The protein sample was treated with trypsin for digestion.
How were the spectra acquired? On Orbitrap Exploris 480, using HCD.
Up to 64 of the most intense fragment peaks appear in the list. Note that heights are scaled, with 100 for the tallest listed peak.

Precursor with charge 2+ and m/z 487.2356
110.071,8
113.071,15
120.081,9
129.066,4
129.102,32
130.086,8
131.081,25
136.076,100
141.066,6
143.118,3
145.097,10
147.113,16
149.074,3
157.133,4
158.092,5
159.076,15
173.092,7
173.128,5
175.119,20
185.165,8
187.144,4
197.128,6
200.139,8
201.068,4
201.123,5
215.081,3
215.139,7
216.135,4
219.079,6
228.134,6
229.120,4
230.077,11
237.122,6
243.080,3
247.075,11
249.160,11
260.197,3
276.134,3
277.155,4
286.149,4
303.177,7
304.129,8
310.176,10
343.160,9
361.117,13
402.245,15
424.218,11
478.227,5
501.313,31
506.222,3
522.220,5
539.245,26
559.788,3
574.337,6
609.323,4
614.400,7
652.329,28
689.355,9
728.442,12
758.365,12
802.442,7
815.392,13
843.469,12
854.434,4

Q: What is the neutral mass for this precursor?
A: 972.457 Da. Working: subtract the proton mass 1.00728 from the m/z, then multiply by 2.

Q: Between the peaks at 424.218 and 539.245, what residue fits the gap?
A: The separation is 115.027, consistent with aspartate (D) at residue mass 115.027.

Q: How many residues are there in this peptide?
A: The peptide is 8 residues long.

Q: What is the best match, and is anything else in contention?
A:
1. GTYLDNYK, probability 99%

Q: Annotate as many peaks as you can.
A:
y1 +K: 147.11
y2 +Y: 310.18
y3 +N: 424.22
y4 +D: 539.25
y5 +L: 652.33
y6 +Y: 815.39
b2 +GT: 159.08
y1-18: 129.10
y1-17: 130.09
y4-17: 522.22
b2-18: 141.07
b3-18: 304.13
a2: 131.08
precursor-18(2+): 478.23
internal-LD-28: 201.12
internal-LD: 229.12
internal-DN: 230.08
internal-YL-28: 249.16
internal-YL: 277.16
internal-LDN: 343.16
internal-YLDN: 506.22
Y immonium: 136.08